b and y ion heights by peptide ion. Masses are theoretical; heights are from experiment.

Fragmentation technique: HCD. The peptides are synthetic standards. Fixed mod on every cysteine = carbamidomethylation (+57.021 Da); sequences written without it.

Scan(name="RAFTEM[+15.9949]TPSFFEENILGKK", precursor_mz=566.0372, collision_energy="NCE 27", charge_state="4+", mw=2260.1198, data=[(147.113,4,"y(1)"),(228.146,2,"b(2)"),(275.208,1,"y(2)"),(279.702,1,"y(5)²⁺"),(332.229,10,"y(3)"),(336.724,3,"y(6)²⁺"),(375.214,11,"b(3)"),(376.673,6,"b(6)²⁺"),(401.245,3,"y(7)²⁺"),(427.197,7,"b(7)²⁺"),(445.313,20,"y(4)"),(470.254,19,"y(12)³⁺"),(476.262,18,"b(4)"),(503.936,1,"y(13)³⁺"),(539.301,5,"y(9)²⁺"),(558.397,5,"y(5)"),(605.304,36,"b(5)"),(612.835,7,"y(10)²⁺"),(656.351,12,"y(11)²⁺"),(672.440,7,"y(6)"),(704.877,100,"y(12)²⁺"),(752.340,14,"b(6)"),(755.401,24,"y(13)²⁺"),(801.483,6,"y(7)"),(828.919,8,"y(14)²⁺"),(853.387,7,"b(7)"),(930.525,5,"y(8)"),(1077.594,4,"y(9)"),(1224.662,2,"y(10)"),(1311.694,2,"y(11)")])

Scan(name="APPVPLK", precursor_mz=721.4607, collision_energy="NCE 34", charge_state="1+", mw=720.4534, data=[(147.113,15,"y(1)"),(169.097,25,"b(2)"),(260.197,8,"y(2)"),(266.150,44,"b(3)"),(357.250,100,"y(3)"),(365.218,26,"b(4)"),(456.318,2,"y(4)"),(462.271,3,"b(5)"),(553.371,11,"y(5)"),(575.355,4,"b(6)"),(650.424,29,"y(6)")])

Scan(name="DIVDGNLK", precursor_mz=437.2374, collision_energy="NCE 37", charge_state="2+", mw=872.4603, data=[(147.113,33,"y(1)"),(229.118,53,"b(2)"),(260.197,53,"y(2)"),(374.240,13,"y(3)"),(431.261,93,"y(4)"),(546.288,87,"y(5)"),(645.357,100,"y(6)")])

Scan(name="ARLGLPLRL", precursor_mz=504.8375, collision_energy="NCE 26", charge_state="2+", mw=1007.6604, data=[(132.102,8,"y(1)"),(228.146,31,"b(2)"),(304.698,15,"b(6)²⁺"),(439.290,100,"b(8)²⁺"),(498.340,38,"y(4)"),(511.335,46,"b(5)"),(668.445,31,"y(6)"),(721.472,23,"b(7)"),(781.529,54,"y(7)")])

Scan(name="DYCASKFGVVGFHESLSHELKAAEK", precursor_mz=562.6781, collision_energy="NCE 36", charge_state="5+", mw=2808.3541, data=[(147.113,100,"y(1)"),(273.666,2,"y(5)²⁺"),(276.155,18,"y(2)"),(279.098,44,"b(2)"),(330.208,10,"y(6)²⁺"),(338.186,2,"y(9)³⁺"),(347.193,24,"y(3)"),(394.729,8,"y(7)²⁺"),(418.230,46,"y(4)"),(439.128,21,"b(3)"),(463.259,30,"y(8)²⁺"),(493.591,46,"y(13)³⁺"),(506.775,16,"y(9)²⁺"),(510.165,3,"b(4)"),(542.614,11,"y(14)³⁺"),(546.325,32,"y(5)"),(561.621,42,"y(15)³⁺"),(563.317,32,"y(10)²⁺"),(594.644,58,"y(16)³⁺"),(597.197,3,"b(5)"),(606.833,23,"y(11)²⁺"),(627.667,9,"y(17)³⁺"),(646.674,29,"y(18)³⁺"),(659.409,37,"y(6)"),(671.354,34,"y(12)²⁺"),(695.697,23,"y(19)³⁺"),(738.395,9,"y(20)³⁺"),(739.884,35,"y(13)²⁺"),(767.406,8,"y(21)³⁺"),(788.451,25,"y(7)"),(813.418,11,"y(14)²⁺"),(841.928,42,"y(15)²⁺"),(891.463,24,"y(16)²⁺"),(925.510,8,"y(8)"),(929.382,3,"b(8)"),(969.508,11,"y(18)²⁺"),(1012.542,9,"y(9)"),(1043.042,10,"y(19)²⁺"),(1212.658,2,"y(11)")])

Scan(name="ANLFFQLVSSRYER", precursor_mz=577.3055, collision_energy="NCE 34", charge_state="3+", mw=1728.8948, data=[(175.119,28,"y(1)"),(186.087,50,"b(2)"),(299.171,12,"b(3)"),(304.162,1,"y(2)"),(399.199,6,"y(6)²⁺"),(448.733,5,"y(7)²⁺"),(467.225,2,"y(3)"),(505.275,12,"y(8)²⁺"),(569.304,26,"y(9)²⁺"),(642.838,100,"y(10)²⁺"),(716.373,78,"y(11)²⁺"),(772.915,34,"y(12)²⁺"),(778.399,3,"b(13)²⁺"),(797.390,1,"y(6)"),(829.936,3,"y(13)²⁺"),(896.458,1,"y(7)"),(1009.543,1,"y(8)")])

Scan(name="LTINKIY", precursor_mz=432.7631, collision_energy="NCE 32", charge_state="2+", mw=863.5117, data=[(182.081,69,"y(1)"),(215.139,96,"b(2)"),(376.221,9,"y(6)²⁺"),(423.260,37,"y(3)"),(537.303,53,"y(4)"),(570.361,100,"b(5)"),(650.387,58,"y(5)"),(683.445,19,"b(6)"),(751.435,53,"y(6)")])

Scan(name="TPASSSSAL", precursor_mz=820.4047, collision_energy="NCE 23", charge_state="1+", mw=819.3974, data=[(199.108,4,"b(2)"),(270.145,5,"b(3)"),(290.171,1,"y(3)"),(357.177,22,"b(4)"),(377.203,2,"y(4)"),(444.209,21,"b(5)"),(464.235,3,"y(5)"),(531.241,25,"b(6)"),(551.267,17,"y(6)"),(618.273,38,"b(7)"),(622.304,8,"y(7)"),(689.310,100,"b(8)"),(719.357,12,"y(8)")])

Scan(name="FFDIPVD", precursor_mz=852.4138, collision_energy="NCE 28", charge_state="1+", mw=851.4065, data=[(233.113,3,"y(2)"),(295.144,10,"b(2)"),(330.166,100,"y(3)"),(410.171,86,"b(3)"),(443.250,4,"y(4)"),(523.255,5,"b(4)"),(620.308,2,"b(5)")])